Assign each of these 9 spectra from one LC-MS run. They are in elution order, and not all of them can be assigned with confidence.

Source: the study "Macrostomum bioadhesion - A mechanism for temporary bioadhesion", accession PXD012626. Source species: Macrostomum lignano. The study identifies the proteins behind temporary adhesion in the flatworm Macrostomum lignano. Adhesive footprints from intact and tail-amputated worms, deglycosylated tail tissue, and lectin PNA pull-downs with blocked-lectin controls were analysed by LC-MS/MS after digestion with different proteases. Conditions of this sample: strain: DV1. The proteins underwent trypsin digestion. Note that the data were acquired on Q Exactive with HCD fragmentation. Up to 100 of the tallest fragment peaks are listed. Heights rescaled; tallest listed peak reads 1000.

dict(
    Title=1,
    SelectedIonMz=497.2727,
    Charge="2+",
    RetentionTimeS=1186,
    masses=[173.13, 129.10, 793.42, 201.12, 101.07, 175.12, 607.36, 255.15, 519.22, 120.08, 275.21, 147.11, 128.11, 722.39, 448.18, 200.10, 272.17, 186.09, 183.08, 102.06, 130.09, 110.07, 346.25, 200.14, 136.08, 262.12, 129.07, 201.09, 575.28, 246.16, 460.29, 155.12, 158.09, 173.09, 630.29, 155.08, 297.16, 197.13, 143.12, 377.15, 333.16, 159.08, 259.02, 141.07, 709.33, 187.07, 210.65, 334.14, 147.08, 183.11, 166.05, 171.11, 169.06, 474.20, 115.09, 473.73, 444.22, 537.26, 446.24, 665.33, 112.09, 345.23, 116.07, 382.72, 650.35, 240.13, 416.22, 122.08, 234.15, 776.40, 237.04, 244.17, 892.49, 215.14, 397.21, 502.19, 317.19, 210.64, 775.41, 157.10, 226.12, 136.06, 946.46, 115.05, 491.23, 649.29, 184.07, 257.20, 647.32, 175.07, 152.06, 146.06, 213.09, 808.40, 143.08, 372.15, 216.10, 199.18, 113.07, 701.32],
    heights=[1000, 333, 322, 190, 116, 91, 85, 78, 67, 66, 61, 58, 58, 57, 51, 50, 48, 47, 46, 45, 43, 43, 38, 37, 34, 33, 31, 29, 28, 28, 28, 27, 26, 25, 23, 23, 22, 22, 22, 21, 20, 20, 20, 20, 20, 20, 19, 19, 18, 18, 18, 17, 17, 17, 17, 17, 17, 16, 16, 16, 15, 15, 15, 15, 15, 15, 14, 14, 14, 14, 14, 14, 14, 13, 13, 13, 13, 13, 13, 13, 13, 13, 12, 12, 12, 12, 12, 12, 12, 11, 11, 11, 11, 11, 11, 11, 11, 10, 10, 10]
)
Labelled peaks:
| m/z | ion |
|---|---|
| 147.11 | y1 |
| 275.21 | y2 |
| 346.25 | y3 |
| 460.29 | y4 |
| 607.36 | y5 |
| 722.39 | y6 |
| 793.42 | y7 |
| 397.21 | y7^2+ |
| 892.49 | y8 |
| 201.12 | b2 |
| 129.10 | y1-H2O |
| 130.09 | y1-NH3 |
| 257.20 | y2-H2O |
| 775.41 | y7-H2O |
| 776.40 | y7-NH3 |
| 183.11 | b2-H2O |
| 630.29 | b6-H2O |
| 701.32 | b7-H2O |
| 173.13 | a2 |
| 244.17 | a3 |
| 143.12 | internal-VA-CO |
| 158.09 | internal-NA-CO |
| 159.08 | internal-AD-CO |
| 171.11 | internal-VA |
| 186.09 | internal-NA |
| 187.07 | internal-AD |
| 200.14 | internal-AK |
| 262.12 | internal-FN |
| 333.16 | internal-FNA |
| 334.14 | internal-ADF |
| 377.15 | internal-DFN |
| 448.18 | internal-ADFN |
| 120.08 | immonium F |
Ranked matches: {"TVADFNAKK": "99%"}

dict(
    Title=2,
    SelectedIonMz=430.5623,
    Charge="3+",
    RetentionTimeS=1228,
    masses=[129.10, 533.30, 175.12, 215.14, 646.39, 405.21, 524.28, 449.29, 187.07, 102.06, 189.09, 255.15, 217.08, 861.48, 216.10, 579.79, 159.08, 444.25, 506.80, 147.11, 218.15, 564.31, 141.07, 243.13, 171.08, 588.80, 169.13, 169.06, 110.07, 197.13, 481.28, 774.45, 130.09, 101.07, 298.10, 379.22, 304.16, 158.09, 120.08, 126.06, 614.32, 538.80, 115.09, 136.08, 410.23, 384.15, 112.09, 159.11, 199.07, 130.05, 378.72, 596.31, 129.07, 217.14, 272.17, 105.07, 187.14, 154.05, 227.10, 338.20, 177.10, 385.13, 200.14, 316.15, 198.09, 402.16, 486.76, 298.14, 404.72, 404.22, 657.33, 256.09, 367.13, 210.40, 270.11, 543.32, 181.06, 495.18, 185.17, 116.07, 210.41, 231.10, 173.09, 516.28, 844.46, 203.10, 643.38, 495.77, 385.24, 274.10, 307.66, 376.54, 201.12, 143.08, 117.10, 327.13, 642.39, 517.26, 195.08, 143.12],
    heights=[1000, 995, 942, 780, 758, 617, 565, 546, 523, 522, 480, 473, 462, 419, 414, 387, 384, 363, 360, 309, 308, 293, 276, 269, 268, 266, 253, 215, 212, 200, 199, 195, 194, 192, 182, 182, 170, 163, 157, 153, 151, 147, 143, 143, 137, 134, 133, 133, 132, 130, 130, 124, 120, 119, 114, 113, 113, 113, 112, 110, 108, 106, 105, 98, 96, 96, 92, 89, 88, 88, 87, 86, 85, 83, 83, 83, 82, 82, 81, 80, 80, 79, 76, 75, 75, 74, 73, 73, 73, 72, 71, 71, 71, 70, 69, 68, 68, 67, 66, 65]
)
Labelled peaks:
| m/z | ion |
|---|---|
| 175.12 | y1 |
| 304.16 | y2 |
| 405.21 | y3 |
| 533.30 | y4 |
| 646.39 | y5 |
| 774.45 | y6 |
| 861.48 | y7 |
| 495.77 | y8^2+ |
| 524.28 | y9^2+ |
| 588.80 | y10^2+ |
| 243.13 | b2 |
| 158.09 | y1-NH3 |
| 516.28 | y4-NH3 |
| 378.72 | y6-H2O^2+ |
| 379.22 | y6-NH3^2+ |
| 844.46 | y7-NH3 |
| 486.76 | y8-H2O^2+ |
| 579.79 | y10-H2O^2+ |
| 215.14 | a2 |
| 256.09 | internal-GES-H2O |
| 274.10 | internal-GES |
| 402.16 | internal-GESQ |
| 101.07 | immonium Q |
| 102.06 | immonium E |
| 112.09 | immonium R-NH3 |
Ranked matches: {"IEGESQIKTER": "99%"}

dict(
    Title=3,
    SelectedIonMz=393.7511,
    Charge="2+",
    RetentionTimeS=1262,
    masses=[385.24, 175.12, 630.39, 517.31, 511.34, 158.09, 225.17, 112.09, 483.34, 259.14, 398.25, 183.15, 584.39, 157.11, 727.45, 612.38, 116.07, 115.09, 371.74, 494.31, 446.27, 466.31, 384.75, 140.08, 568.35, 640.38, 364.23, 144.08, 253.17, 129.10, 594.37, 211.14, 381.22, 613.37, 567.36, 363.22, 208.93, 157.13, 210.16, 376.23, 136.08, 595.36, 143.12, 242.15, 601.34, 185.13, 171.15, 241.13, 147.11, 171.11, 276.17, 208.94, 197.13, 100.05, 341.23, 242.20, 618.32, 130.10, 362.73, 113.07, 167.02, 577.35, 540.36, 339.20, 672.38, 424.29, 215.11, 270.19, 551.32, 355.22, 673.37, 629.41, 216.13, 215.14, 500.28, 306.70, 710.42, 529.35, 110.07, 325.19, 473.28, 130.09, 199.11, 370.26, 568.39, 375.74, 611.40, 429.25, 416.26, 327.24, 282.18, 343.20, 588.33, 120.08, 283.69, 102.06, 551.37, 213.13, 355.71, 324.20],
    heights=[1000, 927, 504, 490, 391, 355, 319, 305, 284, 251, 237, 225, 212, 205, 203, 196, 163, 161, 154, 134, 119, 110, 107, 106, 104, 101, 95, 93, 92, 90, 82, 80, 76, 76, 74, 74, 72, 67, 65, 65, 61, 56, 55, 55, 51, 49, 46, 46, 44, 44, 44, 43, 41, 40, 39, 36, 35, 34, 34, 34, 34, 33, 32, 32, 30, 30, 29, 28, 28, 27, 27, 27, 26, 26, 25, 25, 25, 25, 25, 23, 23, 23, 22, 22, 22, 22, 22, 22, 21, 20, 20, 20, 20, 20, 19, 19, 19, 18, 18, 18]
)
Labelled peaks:
| m/z | ion |
|---|---|
| 175.12 | y1 |
| 276.17 | y2 |
| 446.27 | y4 |
| 517.31 | y5 |
| 630.39 | y6 |
| 270.19 | b2 |
| 341.23 | b3 |
| 511.34 | b5 |
| 612.38 | b6 |
| 306.70 | b6^2+ |
| 157.11 | y1-H2O |
| 158.09 | y1-NH3 |
| 259.14 | y2-NH3 |
| 429.25 | y4-NH3 |
| 500.28 | y5-NH3 |
| 253.17 | b2-NH3 |
| 324.20 | b3-NH3 |
| 494.31 | b5-NH3 |
| 594.37 | b6-H2O |
| 595.36 | b6-NH3 |
| 242.20 | a2 |
| 483.34 | a5 |
| 584.39 | a6 |
| 384.75 | precursor-H2O^2+ |
| 385.24 | precursor-NH3^2+ |
| 143.12 | internal-LG-CO |
| 157.13 | internal-LA-CO |
| 171.11 | internal-LG |
| 185.13 | internal-LA |
| 242.15 | internal-ALG |
| 343.20 | internal-ALGT |
| 112.09 | immonium R-NH3 |
Ranked matches: {"RLALGTR": "50%", "RIAGLTR": "10%"}

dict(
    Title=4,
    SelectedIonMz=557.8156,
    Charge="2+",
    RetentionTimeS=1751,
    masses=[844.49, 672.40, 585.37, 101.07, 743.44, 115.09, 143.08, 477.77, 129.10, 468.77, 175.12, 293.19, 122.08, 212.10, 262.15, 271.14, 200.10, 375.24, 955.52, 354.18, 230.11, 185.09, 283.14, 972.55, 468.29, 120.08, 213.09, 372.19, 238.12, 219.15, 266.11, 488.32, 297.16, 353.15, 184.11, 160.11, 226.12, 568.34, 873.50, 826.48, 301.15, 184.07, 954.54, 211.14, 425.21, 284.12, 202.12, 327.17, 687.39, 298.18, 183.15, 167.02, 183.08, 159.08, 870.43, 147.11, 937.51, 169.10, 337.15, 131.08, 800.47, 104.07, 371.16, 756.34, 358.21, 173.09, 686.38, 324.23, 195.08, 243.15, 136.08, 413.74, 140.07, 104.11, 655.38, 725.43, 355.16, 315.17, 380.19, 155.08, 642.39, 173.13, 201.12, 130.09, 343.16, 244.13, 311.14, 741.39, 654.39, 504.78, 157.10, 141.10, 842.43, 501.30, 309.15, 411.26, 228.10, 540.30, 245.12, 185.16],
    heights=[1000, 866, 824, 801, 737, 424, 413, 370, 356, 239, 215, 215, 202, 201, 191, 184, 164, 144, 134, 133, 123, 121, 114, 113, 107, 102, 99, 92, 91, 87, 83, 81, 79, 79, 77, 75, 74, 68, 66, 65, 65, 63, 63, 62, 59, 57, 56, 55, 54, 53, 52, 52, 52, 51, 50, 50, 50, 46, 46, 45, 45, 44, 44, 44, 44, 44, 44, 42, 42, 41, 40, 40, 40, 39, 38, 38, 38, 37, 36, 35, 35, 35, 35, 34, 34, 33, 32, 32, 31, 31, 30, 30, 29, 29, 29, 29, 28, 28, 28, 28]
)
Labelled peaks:
| m/z | ion |
|---|---|
| 175.12 | y1 |
| 262.15 | y2 |
| 375.24 | y3 |
| 488.32 | y4 |
| 585.37 | y5 |
| 293.19 | y5^2+ |
| 672.40 | y6 |
| 743.44 | y7 |
| 844.49 | y8 |
| 972.55 | y9 |
| 143.08 | b2 |
| 271.14 | b3 |
| 372.19 | b4 |
| 245.12 | y2-NH3 |
| 358.21 | y3-NH3 |
| 568.34 | y5-NH3 |
| 654.39 | y6-H2O |
| 655.38 | y6-NH3 |
| 725.43 | y7-H2O |
| 826.48 | y8-H2O |
| 413.74 | y8-H2O^2+ |
| 954.54 | y9-H2O |
| 955.52 | y9-NH3 |
| 477.77 | y9-H2O^2+ |
| 354.18 | b4-H2O |
| 355.16 | b4-NH3 |
| 425.21 | b5-H2O |
| 115.09 | a2 |
| 243.15 | a3 |
| 131.08 | internal-AS-CO |
| 155.08 | internal-TA-H2O |
| 157.10 | internal-SP-CO |
| 159.08 | internal-AS |
| 173.09 | internal-TA |
| 173.13 | internal-LS-CO |
| 183.15 | internal-PL-CO |
| 185.09 | internal-SP |
| 200.10 | internal-AQ |
| 201.12 | internal-LS |
| 202.12 | internal-QT-CO |
| 211.14 | internal-PL |
| 212.10 | internal-QT-H2O |
| 230.11 | internal-QT |
| 283.14 | internal-AQT-H2O |
| 298.18 | internal-SPL |
| 301.15 | internal-AQT |
| 324.23 | internal-PLL |
| 411.26 | internal-SPLL |
| 101.07 | immonium Q |
Ranked matches: {"AAQTASPLLSR": "99%"}

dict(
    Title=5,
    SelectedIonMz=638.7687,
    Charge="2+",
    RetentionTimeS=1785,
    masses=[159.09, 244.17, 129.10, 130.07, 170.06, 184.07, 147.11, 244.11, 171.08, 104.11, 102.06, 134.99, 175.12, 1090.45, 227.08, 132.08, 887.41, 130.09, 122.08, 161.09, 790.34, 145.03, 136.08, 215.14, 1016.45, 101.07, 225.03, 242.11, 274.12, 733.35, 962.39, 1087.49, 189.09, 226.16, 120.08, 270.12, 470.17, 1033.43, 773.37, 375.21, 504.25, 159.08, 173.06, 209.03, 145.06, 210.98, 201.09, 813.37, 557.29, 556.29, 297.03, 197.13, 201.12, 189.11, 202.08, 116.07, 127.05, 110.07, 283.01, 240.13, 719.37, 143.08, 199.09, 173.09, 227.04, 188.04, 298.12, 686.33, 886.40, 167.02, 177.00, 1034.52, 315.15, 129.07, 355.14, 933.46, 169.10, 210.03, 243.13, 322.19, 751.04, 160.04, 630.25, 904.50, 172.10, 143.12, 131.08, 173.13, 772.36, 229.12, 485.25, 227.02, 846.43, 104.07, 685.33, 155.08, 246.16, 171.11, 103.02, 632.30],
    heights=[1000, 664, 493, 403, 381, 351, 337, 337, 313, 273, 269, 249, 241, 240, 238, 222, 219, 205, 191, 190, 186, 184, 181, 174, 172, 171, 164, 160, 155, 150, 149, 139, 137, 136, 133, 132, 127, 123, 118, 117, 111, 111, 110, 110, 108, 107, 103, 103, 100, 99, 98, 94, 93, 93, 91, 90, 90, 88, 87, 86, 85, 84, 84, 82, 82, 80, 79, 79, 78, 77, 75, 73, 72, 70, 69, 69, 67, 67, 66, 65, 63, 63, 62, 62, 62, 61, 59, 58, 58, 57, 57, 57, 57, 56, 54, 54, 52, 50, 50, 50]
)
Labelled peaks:
| m/z | ion |
|---|---|
| 147.11 | y1 |
| 244.17 | y2 |
| 375.21 | y3 |
| 504.25 | y4 |
| 790.34 | y7 |
| 962.39 | y9 |
| 1033.43 | y10 |
| 1090.45 | y11 |
| 244.11 | b2 |
| 315.15 | b3 |
| 129.10 | y1-H2O |
| 130.09 | y1-NH3 |
| 226.16 | y2-H2O |
| 630.25 | precursor-NH3^2+ |
| 102.06 | immonium E |
| 159.09 | immonium W |
Ranked matches: {"WGAGDGNDEMPK": "99%"}

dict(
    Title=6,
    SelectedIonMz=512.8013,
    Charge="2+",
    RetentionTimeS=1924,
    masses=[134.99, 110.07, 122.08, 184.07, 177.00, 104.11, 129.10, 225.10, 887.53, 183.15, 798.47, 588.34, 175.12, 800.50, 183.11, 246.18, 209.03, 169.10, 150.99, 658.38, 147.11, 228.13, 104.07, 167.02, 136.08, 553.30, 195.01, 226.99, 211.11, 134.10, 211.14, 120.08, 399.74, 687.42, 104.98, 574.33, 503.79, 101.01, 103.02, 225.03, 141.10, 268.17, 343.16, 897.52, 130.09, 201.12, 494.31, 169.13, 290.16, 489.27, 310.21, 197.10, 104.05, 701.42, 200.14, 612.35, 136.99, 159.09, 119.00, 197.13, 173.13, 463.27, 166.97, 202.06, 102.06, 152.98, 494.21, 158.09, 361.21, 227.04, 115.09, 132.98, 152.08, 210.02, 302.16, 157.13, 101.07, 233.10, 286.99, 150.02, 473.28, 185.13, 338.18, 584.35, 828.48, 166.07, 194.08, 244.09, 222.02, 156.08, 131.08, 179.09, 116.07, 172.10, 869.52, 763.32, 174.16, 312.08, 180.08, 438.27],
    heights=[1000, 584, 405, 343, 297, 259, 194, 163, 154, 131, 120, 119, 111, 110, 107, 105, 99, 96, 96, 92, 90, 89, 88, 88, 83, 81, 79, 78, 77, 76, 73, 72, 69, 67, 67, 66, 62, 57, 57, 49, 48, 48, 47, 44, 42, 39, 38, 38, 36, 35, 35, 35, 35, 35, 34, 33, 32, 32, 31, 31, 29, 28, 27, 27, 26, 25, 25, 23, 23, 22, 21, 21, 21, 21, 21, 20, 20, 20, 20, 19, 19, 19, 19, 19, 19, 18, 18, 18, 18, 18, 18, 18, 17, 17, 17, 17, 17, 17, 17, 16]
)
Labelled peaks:
| m/z | ion |
|---|---|
| 175.12 | y1 |
| 473.28 | y4 |
| 574.33 | y5 |
| 687.42 | y6 |
| 800.50 | y7 |
| 887.53 | y8 |
| 225.10 | b2 |
| 338.18 | b3 |
| 158.09 | y1-NH3 |
| 869.52 | y8-H2O |
| 197.10 | a2 |
| 503.79 | precursor-H2O^2+ |
| 110.07 | immonium H |
Ranked matches: {"HSLLTLANR": "99%"}
Looks chimeric with: LNPIVQDVK (2+, m/z 513.30): y1 147.11, b2 228.13, y2 246.18, y3 361.21, b4 438.27, y4 489.27, y5 588.34, y6 701.42, y7 798.47

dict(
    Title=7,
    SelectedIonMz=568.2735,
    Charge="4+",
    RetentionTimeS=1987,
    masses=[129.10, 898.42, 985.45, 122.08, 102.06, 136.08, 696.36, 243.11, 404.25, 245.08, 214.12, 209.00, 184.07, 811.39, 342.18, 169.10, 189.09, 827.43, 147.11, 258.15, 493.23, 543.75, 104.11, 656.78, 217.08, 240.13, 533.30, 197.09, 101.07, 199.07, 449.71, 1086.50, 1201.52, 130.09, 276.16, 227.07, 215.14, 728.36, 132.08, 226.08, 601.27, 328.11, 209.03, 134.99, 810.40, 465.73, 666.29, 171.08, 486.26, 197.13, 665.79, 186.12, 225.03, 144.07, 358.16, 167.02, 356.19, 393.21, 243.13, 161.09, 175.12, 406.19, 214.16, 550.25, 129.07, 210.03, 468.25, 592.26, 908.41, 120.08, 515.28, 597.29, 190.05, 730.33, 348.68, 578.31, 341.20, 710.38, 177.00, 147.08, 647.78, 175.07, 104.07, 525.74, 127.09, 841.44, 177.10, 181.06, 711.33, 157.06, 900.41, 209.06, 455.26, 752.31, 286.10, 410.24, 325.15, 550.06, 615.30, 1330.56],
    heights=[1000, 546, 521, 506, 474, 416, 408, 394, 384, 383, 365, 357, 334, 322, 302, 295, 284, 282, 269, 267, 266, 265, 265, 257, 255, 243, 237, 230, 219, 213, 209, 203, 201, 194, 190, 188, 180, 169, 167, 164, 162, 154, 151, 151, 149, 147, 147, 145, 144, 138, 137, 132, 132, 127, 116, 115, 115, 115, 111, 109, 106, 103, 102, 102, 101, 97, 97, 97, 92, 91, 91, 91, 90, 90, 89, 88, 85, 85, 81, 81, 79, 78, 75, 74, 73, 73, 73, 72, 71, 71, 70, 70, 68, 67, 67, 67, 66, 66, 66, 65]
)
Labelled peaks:
| m/z | ion |
|---|---|
| 147.11 | y1 |
| 276.16 | y2 |
| 404.25 | y3 |
| 533.30 | y4 |
| 696.36 | y5 |
| 348.68 | y5^2+ |
| 811.39 | y6 |
| 406.19 | y6^2+ |
| 898.42 | y7 |
| 449.71 | y7^2+ |
| 985.45 | y8 |
| 493.23 | y8^2+ |
| 1086.50 | y9 |
| 543.75 | y9^2+ |
| 1201.52 | y10 |
| 601.27 | y10^2+ |
| 1330.56 | y11 |
| 665.79 | y11^2+ |
| 908.41 | y15^2+ |
| 214.12 | b2 |
| 342.18 | b3 |
| 455.26 | b4 |
| 827.43 | b7 |
| 129.10 | y1-H2O |
| 130.09 | y1-NH3 |
| 258.15 | y2-H2O |
| 515.28 | y4-H2O |
| 592.26 | y10-H2O^2+ |
| 656.78 | y11-H2O^2+ |
| 197.09 | b2-NH3 |
| 325.15 | b3-NH3 |
| 810.40 | b7-NH3 |
| 186.12 | a2 |
| 147.08 | internal-SS-CO |
| 157.06 | internal-SS-H2O |
| 161.09 | internal-TS-CO |
| 171.08 | internal-TS-H2O |
| 175.07 | internal-SS |
| 189.09 | internal-TS |
| 199.07 | internal-DT-H2O |
| 215.14 | internal-EI-CO |
| 217.08 | internal-DT |
| 227.07 | internal-DE-H2O |
| 243.11 | internal-NQ |
| 243.13 | internal-EI |
| 245.08 | internal-DE |
| 356.19 | internal-NQI |
| 358.16 | internal-DEI |
| 486.26 | internal-IKDE |
| 550.25 | internal-YEKE |
| 101.07 | immonium Q |
| 102.06 | immonium E |
| 136.08 | immonium Y |
| 666.29 | y11^2+ M+1 |
Ranked matches: {"VNQIKDEIEDTSSDYEKEK": "99%"}

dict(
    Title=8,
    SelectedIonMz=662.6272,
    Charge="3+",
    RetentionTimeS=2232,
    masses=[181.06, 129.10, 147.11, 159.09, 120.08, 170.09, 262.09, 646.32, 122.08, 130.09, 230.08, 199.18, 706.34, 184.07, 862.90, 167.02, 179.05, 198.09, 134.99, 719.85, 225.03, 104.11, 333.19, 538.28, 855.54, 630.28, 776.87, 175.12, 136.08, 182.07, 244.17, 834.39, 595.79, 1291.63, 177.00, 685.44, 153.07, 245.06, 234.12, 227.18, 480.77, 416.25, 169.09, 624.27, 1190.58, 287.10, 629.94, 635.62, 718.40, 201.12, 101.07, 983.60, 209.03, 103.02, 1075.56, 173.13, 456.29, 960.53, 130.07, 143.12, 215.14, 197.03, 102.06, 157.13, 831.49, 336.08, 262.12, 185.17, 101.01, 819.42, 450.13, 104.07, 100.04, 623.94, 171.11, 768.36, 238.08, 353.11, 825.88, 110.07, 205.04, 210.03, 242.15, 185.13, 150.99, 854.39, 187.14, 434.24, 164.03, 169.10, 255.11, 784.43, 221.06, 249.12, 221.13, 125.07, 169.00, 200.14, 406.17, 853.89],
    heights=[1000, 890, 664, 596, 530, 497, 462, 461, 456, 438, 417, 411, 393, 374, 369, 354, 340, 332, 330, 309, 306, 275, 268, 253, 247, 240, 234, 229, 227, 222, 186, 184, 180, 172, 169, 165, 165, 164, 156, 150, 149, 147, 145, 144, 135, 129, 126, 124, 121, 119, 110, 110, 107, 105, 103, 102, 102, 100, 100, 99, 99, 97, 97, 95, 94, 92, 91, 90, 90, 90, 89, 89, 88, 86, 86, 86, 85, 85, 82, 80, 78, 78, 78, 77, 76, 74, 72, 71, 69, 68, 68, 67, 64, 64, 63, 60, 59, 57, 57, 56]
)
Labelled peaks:
| m/z | ion |
|---|---|
| 147.11 | y1 |
| 333.19 | y2 |
| 434.24 | y3 |
| 718.40 | y5 |
| 831.49 | y6 |
| 416.25 | y6^2+ |
| 960.53 | y7 |
| 480.77 | y7^2+ |
| 1075.56 | y8 |
| 538.28 | y8^2+ |
| 1190.58 | y9 |
| 595.79 | y9^2+ |
| 1291.63 | y10 |
| 646.32 | y10^2+ |
| 719.85 | y11^2+ |
| 776.87 | y12^2+ |
| 834.39 | y13^2+ |
| 862.90 | y14^2+ |
| 262.09 | b2 |
| 129.10 | y1-H2O |
| 130.09 | y1-NH3 |
| 768.36 | y12-NH3^2+ |
| 825.88 | y13-NH3^2+ |
| 853.89 | y14-H2O^2+ |
| 198.09 | b2-CH4SO |
| 245.06 | b2-NH3 |
| 255.11 | b3-CH4SO |
| 287.10 | internal-GDN |
| 101.07 | immonium Q |
| 102.06 | immonium E |
| 120.08 | immonium F |
| 159.09 | immonium W |
| 854.39 | y14-H2O^2+ M+1 |
Ranked matches: {"NM[Oxidation]GDNFTDDEIRQTWK": "99%"}

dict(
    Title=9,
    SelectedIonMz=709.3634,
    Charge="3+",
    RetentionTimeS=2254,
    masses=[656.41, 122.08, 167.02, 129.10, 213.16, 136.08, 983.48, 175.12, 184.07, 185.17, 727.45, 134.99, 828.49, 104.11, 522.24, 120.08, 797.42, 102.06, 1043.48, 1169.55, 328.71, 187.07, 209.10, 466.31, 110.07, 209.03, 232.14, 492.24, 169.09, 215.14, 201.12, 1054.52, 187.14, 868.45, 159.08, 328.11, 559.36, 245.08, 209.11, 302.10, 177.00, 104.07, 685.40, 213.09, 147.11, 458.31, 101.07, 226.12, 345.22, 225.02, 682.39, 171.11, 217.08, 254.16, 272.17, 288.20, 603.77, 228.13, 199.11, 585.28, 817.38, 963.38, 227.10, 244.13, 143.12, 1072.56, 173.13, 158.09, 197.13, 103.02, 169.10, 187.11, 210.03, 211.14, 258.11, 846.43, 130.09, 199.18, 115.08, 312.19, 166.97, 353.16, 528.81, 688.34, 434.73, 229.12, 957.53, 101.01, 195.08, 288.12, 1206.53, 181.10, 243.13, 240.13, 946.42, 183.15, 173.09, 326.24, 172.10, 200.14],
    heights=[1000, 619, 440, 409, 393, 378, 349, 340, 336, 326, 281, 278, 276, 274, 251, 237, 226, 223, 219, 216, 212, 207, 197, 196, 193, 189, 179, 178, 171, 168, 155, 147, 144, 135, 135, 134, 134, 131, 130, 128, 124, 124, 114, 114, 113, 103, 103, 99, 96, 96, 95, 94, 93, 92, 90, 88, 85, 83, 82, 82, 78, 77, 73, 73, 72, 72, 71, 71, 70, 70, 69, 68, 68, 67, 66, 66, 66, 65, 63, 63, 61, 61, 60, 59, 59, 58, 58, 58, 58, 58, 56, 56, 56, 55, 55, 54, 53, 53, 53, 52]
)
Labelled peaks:
| m/z | ion |
|---|---|
| 175.12 | y1 |
| 232.14 | y2 |
| 345.22 | y3 |
| 458.31 | y4 |
| 559.36 | y5 |
| 656.41 | y6 |
| 328.71 | y6^2+ |
| 727.45 | y7 |
| 828.49 | y8 |
| 957.53 | y9 |
| 1072.56 | y10 |
| 254.16 | b2 |
| 466.31 | b4 |
| 682.39 | b6 |
| 797.42 | b7 |
| 868.45 | b8 |
| 434.73 | b8^2+ |
| 983.48 | b9 |
| 492.24 | b9^2+ |
| 1054.52 | b10 |
| 1169.55 | b11 |
| 585.28 | b11^2+ |
| 158.09 | y1-NH3 |
| 258.11 | internal-ADA |
| 302.10 | internal-DDA |
| 312.19 | internal-PTL |
| 102.06 | immonium E |
Ranked matches: {"RPLVTDDADADETAPTLIGR": "99%"}